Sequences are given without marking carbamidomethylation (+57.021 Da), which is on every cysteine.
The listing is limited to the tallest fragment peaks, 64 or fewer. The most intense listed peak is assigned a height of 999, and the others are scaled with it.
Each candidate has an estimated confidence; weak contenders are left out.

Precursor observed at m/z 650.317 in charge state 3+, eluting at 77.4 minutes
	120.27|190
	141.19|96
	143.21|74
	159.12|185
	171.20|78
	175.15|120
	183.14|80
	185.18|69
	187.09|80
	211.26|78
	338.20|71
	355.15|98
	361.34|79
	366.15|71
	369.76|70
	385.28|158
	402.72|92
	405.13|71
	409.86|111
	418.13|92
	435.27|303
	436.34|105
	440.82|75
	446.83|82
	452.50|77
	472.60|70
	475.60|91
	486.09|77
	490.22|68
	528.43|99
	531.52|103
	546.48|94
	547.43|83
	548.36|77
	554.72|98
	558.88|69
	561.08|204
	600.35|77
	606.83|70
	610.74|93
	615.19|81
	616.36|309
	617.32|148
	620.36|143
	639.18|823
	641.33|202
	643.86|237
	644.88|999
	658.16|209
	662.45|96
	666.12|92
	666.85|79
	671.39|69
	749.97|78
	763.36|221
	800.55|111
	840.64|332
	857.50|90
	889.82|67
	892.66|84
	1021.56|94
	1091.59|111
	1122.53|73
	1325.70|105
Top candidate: ADMDALPITEETNLPYR - very strong, 99%
Molecular formula: C84H133N21O30S
Calculated mass: 1947.9248 Da
Explained intensity: 20%
Backbone bonds with an ion: 10 of 16
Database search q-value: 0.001
Residues whose order the peaks leave open: A1-D2, M3-L6, P7-I8, N13-L14
Assigned peaks: 159.12 -> a(2), 175.15 -> y(1), 187.09 -> b(2), 338.20 -> y(2), 435.27 -> y(3), 436.34 -> y(3) isotope, 446.83 -> y(7)++, 486.09 -> b(5)-H2O, 662.45 -> y(5), 666.85 -> y(11)++, 749.97 -> y(13)-H2O++, 763.36 -> y(6), 892.66 -> y(7), 1021.56 -> y(8), 1122.53 -> y(9)

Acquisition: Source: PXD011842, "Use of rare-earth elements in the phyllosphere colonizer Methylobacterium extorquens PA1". Source species: Methylorubrum extorquens PA1. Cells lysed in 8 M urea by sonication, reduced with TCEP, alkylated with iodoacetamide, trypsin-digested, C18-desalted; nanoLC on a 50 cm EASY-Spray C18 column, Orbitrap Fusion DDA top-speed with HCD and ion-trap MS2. Conditions of this sample: strain: PA1; material: bacterial cells; setting: in planta (Arabidopsis thaliana phyllosphere). Peptides were produced with trypsin as the protease. The instrument in this experiment was Orbitrap Fusion; ions were fragmented by HCD. Fragment m/z values are accurate only to about 0.5.